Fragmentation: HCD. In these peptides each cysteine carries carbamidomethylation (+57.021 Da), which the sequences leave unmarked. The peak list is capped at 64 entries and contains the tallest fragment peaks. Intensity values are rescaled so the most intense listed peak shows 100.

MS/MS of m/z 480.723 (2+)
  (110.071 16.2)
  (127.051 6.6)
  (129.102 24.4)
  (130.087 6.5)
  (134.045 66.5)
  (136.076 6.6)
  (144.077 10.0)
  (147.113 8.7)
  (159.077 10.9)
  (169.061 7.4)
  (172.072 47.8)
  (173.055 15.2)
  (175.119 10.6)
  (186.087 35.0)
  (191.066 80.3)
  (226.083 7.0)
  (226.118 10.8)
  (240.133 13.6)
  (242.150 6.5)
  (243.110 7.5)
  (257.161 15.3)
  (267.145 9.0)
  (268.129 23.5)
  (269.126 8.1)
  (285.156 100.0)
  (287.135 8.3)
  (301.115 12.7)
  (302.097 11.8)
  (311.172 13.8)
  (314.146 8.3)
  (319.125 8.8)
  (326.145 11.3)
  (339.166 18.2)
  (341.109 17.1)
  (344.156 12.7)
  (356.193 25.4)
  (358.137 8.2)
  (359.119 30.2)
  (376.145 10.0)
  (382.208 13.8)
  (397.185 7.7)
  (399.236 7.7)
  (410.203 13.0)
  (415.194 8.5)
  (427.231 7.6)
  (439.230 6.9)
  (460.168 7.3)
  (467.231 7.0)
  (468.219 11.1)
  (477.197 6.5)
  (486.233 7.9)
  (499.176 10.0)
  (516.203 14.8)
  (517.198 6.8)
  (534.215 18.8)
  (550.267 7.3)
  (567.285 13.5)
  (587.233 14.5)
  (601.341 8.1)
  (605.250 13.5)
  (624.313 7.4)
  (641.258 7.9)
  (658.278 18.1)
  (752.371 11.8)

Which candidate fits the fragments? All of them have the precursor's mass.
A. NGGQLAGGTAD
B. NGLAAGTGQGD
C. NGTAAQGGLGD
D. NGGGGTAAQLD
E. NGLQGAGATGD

B fits best.

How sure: confident
Identified fragments:
y1	134.045
a2	144.077
int(GT)	159.077
b2	172.072
y2-H2O	173.055
int(GQ)	186.087
y2	191.066
int(GLA)	242.150
int(GQG)	243.110
a3	257.161
b3-H2O	267.145
b3-NH3	268.129
int(TGQ-H2O)	269.126
b3	285.156
int(TGQ)	287.135
y3-H2O	301.115
y3-NH3	302.097
y3	319.125
b4-NH3	339.166
int(GTGQ)	344.156
b4	356.193
y4-H2O	358.137
y4-NH3	359.119
y4	376.145
a5	399.236
b5-NH3	410.203
b5	427.231
y5-NH3	460.168
y5	477.197
y6-H2O	516.203
y6	534.215
b7-H2O	567.285
y7	605.250
b8-H2O	624.313
y8-H2O	658.278
b9-H2O	752.371